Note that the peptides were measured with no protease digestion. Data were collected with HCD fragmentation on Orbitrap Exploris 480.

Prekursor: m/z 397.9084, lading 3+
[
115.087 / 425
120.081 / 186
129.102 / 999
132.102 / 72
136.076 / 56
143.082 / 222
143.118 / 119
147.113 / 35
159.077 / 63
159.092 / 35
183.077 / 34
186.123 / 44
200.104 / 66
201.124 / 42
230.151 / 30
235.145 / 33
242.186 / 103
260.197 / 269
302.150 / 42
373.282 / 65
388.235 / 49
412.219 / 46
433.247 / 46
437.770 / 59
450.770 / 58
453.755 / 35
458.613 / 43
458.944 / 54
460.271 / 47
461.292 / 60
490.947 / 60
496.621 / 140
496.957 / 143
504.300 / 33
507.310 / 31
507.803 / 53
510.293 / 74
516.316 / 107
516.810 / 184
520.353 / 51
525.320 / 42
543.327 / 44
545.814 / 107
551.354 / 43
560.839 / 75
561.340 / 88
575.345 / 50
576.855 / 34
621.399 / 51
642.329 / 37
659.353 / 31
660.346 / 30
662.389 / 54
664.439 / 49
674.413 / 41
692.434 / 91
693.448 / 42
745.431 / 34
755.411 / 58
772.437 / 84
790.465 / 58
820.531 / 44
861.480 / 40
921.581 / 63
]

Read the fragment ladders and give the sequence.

The 3+ precursor at m/z 397.9084 corresponds to a neutral mass of 1190.703 Da.

y ladder from the C-terminus, baseline water + proton = 19.018:
y1 132.102: +113.084 = L/I
y2 260.197: +128.095 = K
y3 373.282: +113.085 = L/I
y4 520.353: +147.071 = F
y5 621.399: +101.046 = T
y6 692.434: +71.035 = A
y7 820.531: +128.097 = K
y8 921.581: +101.050 = T
Remaining mass between the last y ion and MH+: 270.13 = possibly N + R

These singly charged ions give only part of the sequence: <gap 270.13>TKATFLKL. Read L as L or I.

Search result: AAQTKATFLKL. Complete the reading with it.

270.13 Da is AAQ, whose residues add up to 270.133.
The whole peptide comes to 1190.702 Da, against 1190.703 measured.

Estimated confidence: 0.99
Fragment assignments: 115.087 a2 | 120.081 immonium F | 132.102 y1 | 143.082 b2 | 242.186 y2-18 | 260.197 y2 | 373.282 y3 | 433.247 internal ATFL | 461.292 y8^2 | 516.316 y9-18^2 | 516.810 y9-17^2 | 520.353 y4 | 525.320 y9^2 | 560.839 y10^2 | 561.340 y10^2 isotope | 621.399 y5 | 692.434 y6 | 820.531 y7 | 921.581 y8